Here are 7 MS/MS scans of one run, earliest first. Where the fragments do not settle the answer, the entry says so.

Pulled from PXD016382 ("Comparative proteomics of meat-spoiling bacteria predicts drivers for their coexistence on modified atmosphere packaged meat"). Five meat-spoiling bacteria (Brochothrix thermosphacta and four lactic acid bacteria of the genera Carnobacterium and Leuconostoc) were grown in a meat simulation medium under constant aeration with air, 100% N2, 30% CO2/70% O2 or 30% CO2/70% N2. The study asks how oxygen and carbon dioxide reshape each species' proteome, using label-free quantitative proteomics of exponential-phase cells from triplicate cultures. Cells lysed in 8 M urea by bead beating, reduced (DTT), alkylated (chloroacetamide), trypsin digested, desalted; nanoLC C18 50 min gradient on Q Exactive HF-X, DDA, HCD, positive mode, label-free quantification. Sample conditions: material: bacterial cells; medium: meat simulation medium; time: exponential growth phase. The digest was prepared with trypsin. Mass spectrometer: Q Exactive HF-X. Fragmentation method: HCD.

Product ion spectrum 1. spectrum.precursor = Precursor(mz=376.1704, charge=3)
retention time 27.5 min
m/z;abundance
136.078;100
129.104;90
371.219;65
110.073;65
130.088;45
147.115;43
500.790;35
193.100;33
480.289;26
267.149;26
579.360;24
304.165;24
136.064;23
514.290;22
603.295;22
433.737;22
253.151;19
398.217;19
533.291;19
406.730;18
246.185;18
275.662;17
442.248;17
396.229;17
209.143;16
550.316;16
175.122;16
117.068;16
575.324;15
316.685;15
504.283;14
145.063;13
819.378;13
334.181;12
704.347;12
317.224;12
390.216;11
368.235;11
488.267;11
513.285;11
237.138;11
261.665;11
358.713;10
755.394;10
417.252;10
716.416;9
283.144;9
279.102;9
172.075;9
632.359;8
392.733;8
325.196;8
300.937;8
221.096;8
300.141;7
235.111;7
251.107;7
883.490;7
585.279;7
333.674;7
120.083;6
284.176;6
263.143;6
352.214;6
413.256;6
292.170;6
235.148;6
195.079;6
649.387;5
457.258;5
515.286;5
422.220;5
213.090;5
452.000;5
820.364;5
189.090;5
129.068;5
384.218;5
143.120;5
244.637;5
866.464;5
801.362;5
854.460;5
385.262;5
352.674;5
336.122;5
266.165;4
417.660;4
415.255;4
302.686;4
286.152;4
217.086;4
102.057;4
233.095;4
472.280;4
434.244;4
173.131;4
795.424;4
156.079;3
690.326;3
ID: SGYDTN(deam)GFHK (prob. 99%)
Modifications: deamidation on N6
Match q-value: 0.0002
Species: Carnobacterium maltaromaticum
Stretches of unproven order: S1-G2, G7-F8
Fragment assignments: imm. H (110.073), a2 (117.068), imm. F (120.083), y1-H2O (129.104), y1-NH3 (130.088), imm. Y (136.078), b2 (145.063), y1 (147.115), y4^2 (244.637), y2-H2O (266.165), y2-NH3 (267.149), y2 (284.176), internal GYD (336.122), y6^2 (352.674), y4 (488.267), y5 (603.295), y6 (704.347), y7-H2O (801.362), y7 (819.378)

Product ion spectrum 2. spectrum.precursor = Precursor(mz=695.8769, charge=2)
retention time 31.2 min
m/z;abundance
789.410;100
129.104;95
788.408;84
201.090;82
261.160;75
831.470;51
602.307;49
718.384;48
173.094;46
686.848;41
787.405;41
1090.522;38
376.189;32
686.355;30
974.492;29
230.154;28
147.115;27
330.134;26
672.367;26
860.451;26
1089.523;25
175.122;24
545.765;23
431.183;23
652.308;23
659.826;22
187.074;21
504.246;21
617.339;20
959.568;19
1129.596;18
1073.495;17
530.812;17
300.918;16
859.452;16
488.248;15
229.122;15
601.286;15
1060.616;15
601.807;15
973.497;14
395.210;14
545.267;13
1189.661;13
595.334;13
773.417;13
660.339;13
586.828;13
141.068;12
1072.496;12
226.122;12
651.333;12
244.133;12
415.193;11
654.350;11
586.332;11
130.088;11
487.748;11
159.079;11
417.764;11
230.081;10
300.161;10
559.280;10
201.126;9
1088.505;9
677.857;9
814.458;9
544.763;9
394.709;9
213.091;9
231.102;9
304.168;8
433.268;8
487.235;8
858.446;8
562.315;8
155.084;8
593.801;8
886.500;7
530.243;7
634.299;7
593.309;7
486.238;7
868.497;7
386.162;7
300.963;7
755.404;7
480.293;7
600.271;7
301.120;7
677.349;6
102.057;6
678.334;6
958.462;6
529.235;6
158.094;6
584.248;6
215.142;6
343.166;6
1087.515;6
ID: AEETKLTLQDNK with an M+1 precursor (prob. 99%)
Modifications: none
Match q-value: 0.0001
Species: Carnobacterium maltaromaticum
Stretches of unproven order: A1-E2
Fragment assignments: imm. E (102.057), y1-H2O (129.104), y1-NH3 (130.088), y1 (147.115), a2 (173.094), b2 (201.090), y2-NH3 (244.133), y2 (261.160), b3 (330.134), y3 (376.189), b4 (431.183), y4-H2O (486.238), y4 (504.246), y9^2 (530.812), b5 (559.280), y10-H2O^2 (586.332), y10-H2O^2+i (586.828), y10^2 (595.334), y5 (617.339), b6-H2O (654.350), b6 (672.367), y6 (718.384), b7-H2O (755.404), b7 (773.417), y7 (831.470), b8-H2O (868.497), b8 (886.500), y8 (959.568), y9 (1060.616), b10 (1129.596), y10 (1189.661)

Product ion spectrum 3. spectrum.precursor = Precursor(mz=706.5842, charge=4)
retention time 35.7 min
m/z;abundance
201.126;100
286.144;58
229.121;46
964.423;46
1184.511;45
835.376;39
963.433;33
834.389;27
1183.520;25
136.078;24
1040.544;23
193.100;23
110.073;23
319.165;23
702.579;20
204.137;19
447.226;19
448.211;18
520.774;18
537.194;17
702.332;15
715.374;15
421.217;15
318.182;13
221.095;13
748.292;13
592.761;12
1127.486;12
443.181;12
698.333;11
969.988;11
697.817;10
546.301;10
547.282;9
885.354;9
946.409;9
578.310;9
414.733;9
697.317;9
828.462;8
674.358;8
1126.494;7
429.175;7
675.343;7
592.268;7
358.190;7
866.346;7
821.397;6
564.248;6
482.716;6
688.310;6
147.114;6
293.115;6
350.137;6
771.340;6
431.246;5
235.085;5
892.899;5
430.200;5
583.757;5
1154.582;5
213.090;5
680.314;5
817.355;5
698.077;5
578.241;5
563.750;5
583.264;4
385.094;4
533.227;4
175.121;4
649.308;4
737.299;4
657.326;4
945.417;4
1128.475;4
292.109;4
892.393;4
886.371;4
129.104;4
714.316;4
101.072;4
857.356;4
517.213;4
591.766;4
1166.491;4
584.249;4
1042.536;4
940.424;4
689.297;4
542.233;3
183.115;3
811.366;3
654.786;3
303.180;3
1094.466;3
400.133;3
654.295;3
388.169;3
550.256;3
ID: HN(-nh3)GMNPNHPTVSGTNQNPDIHFQQR (prob. 60%) or HNGMN(-nh3)PNHPTVSGTNQNPDIHFQQR (prob. 10%)
These differ only in where the modification sits.
Fragment assignments under the best match: imm. Q (101.072), imm. H (110.073), y1 (175.121), b2 (235.085), b3 (292.109), y2 (303.180), y5^2 (358.190), internal N(-nh3)GMN (400.133), y6^2 (414.733), y3 (431.246), b8^2 (443.181), y8^2 (520.774), b10-H2O^2 (533.227), b5 (537.194), b10^2 (542.233), y4 (578.310), b11^2 (591.766), b13-H2O^2 (654.786), p-NH3^4 (702.332), p-NH3^4+i (702.579), b14^2 (714.316), y5 (715.374), b7 (748.292), b15^2 (771.340), y14^2 (821.397), y6 (828.462), b16^2 (835.376), a8 (857.356), b8 (885.354), b17^2 (892.393), b17^2+i (892.899), y17^2 (969.988), y8 (1040.544), y9 (1154.582)

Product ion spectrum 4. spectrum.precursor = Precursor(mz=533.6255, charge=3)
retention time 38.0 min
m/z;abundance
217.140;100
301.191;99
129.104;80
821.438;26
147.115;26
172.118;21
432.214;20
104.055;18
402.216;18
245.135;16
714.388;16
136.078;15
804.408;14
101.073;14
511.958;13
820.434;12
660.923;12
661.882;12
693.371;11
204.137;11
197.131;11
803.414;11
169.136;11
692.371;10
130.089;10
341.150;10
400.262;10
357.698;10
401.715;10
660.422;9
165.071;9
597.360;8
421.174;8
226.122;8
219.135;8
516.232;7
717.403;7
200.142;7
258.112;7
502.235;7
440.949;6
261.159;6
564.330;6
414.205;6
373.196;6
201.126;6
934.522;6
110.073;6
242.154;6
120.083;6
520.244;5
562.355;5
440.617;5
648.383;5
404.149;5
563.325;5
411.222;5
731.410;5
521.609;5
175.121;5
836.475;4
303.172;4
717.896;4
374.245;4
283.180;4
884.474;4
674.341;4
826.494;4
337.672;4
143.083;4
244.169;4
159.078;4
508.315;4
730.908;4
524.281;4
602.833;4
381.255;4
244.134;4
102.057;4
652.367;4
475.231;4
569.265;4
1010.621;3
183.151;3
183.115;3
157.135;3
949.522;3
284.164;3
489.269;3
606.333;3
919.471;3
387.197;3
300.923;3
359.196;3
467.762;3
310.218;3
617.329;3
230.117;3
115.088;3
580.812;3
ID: M(ox)QELRPIPQDLNK with an M+1 precursor (prob. 99%)
Modifications: oxidation on M1
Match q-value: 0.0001
Species: Carnobacterium maltaromaticum
Stretches of unproven order: M1-Q2, L4-R5, P6-I7
Fragment assignments: imm. Q (101.073), imm. E (102.057), imm. M (104.055), y1-H2O (129.104), y1-NH3 (130.089), y1 (147.115), y2-NH3 (244.134), y4^2 (245.135), y2 (261.159), b5^2 (337.672), b3-CH4SO (341.150), y6^2 (357.698), y3 (374.245), y4 (489.269), p-CH4SO^3 (511.958), y10^2 (597.360), y5 (617.329), y11^2 (661.882), b5 (674.341), y6 (714.388), y12-NH3^2 (717.403), b7 (884.474)

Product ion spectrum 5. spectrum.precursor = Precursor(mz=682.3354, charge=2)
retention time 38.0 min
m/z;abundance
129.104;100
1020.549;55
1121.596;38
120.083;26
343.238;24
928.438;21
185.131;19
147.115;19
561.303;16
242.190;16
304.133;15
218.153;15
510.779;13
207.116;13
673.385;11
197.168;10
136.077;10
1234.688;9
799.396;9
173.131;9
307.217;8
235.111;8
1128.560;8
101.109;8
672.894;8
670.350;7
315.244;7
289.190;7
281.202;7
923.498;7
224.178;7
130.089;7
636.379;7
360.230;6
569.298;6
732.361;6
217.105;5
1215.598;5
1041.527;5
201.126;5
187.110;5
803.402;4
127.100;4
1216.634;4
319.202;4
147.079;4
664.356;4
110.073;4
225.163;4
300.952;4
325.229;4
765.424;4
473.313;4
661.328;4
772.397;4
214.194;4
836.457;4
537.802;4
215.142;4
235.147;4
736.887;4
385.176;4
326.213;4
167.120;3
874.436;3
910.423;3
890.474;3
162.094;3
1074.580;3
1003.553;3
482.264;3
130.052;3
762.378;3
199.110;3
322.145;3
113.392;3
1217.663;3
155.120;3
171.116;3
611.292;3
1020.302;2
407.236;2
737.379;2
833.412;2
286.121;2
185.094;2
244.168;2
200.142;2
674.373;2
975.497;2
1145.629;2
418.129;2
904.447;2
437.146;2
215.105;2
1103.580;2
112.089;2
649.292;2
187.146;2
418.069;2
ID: FSSIEETSYTAK with an M+1 precursor (prob. 99%)
Modifications: none
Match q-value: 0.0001
Species: Carnobacterium maltaromaticum
Stretches of unproven order: none
Fragment assignments: imm. K (101.109), imm. F (120.083), y1-H2O (129.104), y1-NH3 (130.089), imm. Y (136.077), y1 (147.115), y2-H2O (200.142), y2-NH3 (201.126), a2 (207.116), y2 (218.153), b2 (235.111), b3-H2O (304.133), y3 (319.202), b3 (322.145), y4 (482.264), y5 (569.298), y6 (670.350), y7 (799.396), y8-H2O (910.423), y8 (928.438), y9 (1041.527), y10 (1128.560), y11 (1215.598)

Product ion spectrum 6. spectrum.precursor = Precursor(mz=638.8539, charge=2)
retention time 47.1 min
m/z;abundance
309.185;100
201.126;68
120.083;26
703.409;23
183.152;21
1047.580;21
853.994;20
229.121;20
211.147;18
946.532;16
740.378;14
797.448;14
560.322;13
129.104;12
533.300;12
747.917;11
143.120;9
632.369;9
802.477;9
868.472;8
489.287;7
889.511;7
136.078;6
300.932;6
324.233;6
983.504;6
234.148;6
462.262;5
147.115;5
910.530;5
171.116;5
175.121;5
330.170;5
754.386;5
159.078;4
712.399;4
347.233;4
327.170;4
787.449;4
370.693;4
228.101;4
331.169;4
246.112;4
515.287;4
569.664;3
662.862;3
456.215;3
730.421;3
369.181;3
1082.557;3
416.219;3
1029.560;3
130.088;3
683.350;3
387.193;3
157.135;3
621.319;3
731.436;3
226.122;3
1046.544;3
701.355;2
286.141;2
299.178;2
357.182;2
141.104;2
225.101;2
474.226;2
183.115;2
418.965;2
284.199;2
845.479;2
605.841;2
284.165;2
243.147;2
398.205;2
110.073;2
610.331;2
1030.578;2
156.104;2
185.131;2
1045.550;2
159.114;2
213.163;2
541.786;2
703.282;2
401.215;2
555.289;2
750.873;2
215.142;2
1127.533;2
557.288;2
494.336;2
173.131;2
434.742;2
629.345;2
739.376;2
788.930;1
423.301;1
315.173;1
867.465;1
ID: DITGSVAVADLSK with an M+1 precursor (prob. 99%)
Modifications: none
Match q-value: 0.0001
Species: Carnobacterium maltaromaticum
Stretches of unproven order: D1-I2
Fragment assignments: y1-H2O (129.104), y1-NH3 (130.088), y1 (147.115), a2 (201.126), internal TGS-H2O (228.101), b2 (229.121), y2 (234.148), internal TGS (246.112), internal VAD (286.141), internal GSVA (315.173), b3 (330.170), y3 (347.233), internal AVAD (357.182), b4-H2O (369.181), b4 (387.193), b5-H2O (456.215), y4 (462.262), b5 (474.226), y5-H2O (515.287), y5 (533.300), b6-H2O (555.289), p-H2O^2 (629.345), y6 (632.369), y7 (703.409), y8 (802.477), y9 (889.511), y10 (946.532), y11 (1047.580)

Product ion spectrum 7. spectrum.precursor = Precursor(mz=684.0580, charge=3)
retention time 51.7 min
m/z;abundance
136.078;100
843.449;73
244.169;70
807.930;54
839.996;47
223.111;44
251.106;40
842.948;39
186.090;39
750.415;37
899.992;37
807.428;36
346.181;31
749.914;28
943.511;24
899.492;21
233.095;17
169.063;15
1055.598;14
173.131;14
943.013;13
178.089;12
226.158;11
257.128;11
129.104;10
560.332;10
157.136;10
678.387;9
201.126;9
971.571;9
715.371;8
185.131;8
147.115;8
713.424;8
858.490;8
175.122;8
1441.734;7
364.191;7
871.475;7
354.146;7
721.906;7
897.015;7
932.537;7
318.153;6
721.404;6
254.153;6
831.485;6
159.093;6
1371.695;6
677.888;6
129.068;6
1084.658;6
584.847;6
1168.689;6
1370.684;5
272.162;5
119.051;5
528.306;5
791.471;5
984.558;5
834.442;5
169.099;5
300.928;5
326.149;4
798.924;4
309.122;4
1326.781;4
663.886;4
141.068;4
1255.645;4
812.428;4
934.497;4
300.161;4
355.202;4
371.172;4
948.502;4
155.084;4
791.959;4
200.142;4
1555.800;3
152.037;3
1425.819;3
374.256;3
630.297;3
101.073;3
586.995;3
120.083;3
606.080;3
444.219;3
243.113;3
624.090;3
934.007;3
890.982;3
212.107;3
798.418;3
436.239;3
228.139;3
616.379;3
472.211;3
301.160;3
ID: GQANPGVVNQLLNQELAKR with an M+1 precursor (prob. 99%)
Modifications: none
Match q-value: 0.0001
Species: Carnobacterium maltaromaticum
Stretches of unproven order: G1-Q2, G6-V7, N9-Q10, N13-Q14, E15-L16, A17-K18
Fragment assignments: imm. Q (101.073), b2-NH3 (169.063), y1 (175.122), b2 (186.090), internal PGV (254.153), b3 (257.128), b4-NH3 (354.146), b4 (371.172), y3 (374.256), y5 (616.379), y11^2 (663.886), y12^2 (713.424), y14^2 (791.471), y15-NH3^2 (831.485), y15^2 (839.996), y7 (858.490), y16^2 (897.015), y17^2 (932.537), y8 (971.571), y9 (1084.658), y11 (1326.781), y12 (1425.819)